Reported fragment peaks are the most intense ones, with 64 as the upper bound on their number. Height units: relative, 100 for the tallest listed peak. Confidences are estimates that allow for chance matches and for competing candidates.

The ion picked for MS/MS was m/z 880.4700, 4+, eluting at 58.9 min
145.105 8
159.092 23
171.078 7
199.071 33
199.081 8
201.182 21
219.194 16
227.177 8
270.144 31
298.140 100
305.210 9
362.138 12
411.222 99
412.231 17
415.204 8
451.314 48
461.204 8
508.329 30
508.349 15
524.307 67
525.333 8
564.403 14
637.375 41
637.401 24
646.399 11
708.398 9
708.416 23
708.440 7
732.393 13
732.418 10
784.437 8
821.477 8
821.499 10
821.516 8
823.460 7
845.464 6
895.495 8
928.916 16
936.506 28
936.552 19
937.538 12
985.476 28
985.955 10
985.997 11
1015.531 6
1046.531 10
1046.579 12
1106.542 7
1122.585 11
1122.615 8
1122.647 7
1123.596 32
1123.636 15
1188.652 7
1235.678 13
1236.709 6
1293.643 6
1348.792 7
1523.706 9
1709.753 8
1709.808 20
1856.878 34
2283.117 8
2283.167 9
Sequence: [iTRAQ8plex]-FTSNLEDFHQADFIIEAIVESEDIK[iTRAQ8plex] (prob. 0.90)
Molecular formula: C145[13C]14H244N36[15N]2O51
Calculated monoisotopic mass: 3517.8078 Da
Precursor mass error: +12.2 ppm
Intensity explained: 21%
Backbone bonds with an ion: 9 of 24
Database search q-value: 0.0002
Neutral mass: 3517.851 Da
Explained peaks:
451.314: y(1)
1856.878: b(13)
1123.596: y(7)
985.476: b(14)^2+
1709.808: b(12)
564.403: y(2)
1122.585: y(17)-17^2+
305.210: intact tag
2283.117: b(17)
525.333: a(2)
895.495: y(5)
823.460: y(12)-17^2+
1106.542: b(16)^2+
1236.709: y(8)

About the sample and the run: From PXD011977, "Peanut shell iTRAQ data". organism=Arachis hypogaea. Sample details: run type: fraction series; material: shell; extract: high-pH reversed-phase peptide fraction; itraq channels: mixed treatment conditions. For digestion, trypsin was used. Data acquired on TripleTOF 5600.